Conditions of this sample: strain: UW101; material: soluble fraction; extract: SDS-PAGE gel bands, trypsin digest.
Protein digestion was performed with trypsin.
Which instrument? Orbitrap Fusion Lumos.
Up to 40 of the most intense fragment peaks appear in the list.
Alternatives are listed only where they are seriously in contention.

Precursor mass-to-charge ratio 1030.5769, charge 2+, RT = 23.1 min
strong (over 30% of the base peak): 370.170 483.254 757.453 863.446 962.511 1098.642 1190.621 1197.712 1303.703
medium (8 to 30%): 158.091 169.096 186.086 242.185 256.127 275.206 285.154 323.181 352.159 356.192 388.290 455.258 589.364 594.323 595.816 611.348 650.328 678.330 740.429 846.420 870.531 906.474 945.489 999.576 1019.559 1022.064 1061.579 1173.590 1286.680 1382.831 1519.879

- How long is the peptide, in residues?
  19 residues.

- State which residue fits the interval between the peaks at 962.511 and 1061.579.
  The spacing of 99.068 matches valine (V), whose residue mass is 99.068.

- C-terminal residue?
  Lysine, symbol K.

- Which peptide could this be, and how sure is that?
  NAVAANHK[+57.0215]VVEIPASNLKK [fairly confident]

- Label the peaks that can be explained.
  275.206 → y2 +KK
388.290 → y3 +L
589.364 → y5 +SN
757.453 → y7 +PA
870.531 → y8 +I
999.576 → y9 +E
1098.642 → y10 +V
1197.712 → y11 +V
1382.831 → y12 +K[+57.0215]
1519.879 → y13 +H
186.086 → b2 +NA
285.154 → b3 +V
356.192 → b4 +A
678.330 → b7 +ANH
863.446 → b8 +K[+57.0215]
962.511 → b9 +V
1061.579 → b10 +V
1190.621 → b11 +E
595.816 → b11++
1303.703 → b12 +I
740.429 → y7-NH3
846.420 → b8-NH3
945.489 → b9-NH3
1173.590 → b11-NH3
1286.680 → b12-NH3
158.091 → a2
1022.064 → precursor-NH3++
169.096 → int. PA
242.185 → int. LK
256.127 → int. PAS
323.181 → int. HK[+57.0215]
370.170 → int. PASN
483.254 → int. PASNL
611.348 → int. PASNLK